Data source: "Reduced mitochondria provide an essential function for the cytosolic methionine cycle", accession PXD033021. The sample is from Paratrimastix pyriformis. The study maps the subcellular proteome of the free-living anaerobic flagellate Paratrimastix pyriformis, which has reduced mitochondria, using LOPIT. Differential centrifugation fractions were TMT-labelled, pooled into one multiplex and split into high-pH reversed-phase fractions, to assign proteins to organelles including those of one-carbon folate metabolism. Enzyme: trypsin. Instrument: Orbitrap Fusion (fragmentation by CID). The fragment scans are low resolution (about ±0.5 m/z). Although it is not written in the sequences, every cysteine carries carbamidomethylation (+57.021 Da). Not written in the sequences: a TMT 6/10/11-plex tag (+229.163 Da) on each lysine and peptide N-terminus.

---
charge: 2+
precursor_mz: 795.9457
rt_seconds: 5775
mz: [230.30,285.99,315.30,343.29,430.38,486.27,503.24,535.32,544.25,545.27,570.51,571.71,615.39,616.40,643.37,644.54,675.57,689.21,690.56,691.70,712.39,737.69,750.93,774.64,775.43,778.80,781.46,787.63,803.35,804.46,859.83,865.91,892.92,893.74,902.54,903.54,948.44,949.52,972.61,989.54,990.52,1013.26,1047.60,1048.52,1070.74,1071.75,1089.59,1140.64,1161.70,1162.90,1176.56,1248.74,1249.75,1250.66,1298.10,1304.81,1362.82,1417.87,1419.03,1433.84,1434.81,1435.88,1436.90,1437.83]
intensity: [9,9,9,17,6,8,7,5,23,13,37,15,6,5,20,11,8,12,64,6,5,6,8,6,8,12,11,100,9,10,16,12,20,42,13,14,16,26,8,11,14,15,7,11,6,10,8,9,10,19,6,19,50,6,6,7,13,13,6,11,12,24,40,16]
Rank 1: LSNVCVSVSQIR [99%]
PTMs: only the fixed ones
Calculated monoisotopic mass: 1589.8762 Da
Precursor error: +0.4 ppm
Bond coverage: 8 of 11
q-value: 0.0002
Source protein: E3 ubiquitin-protein ligase (PAPYR_5673, A0ABQ8UGX6)
Location: 1105-1116
Neutral mass: 1589.877 Da
Residues whose order the peaks leave open: S9-R12
What each peak is: y4 at 503.24, y8 at 948.44, y9 at 1047.60, y10 at 1161.70, y11 at 1248.74, b1 at 343.29, b2 at 430.38, b3 at 544.25, b4 at 643.37, b5 at 803.35, b6 at 902.54, b7 at 989.54, y4-NH3 at 486.27, b7-NH3 at 972.61, b8-H2O at 1070.74, a1 at 315.30, a4 at 615.39, a5 at 775.43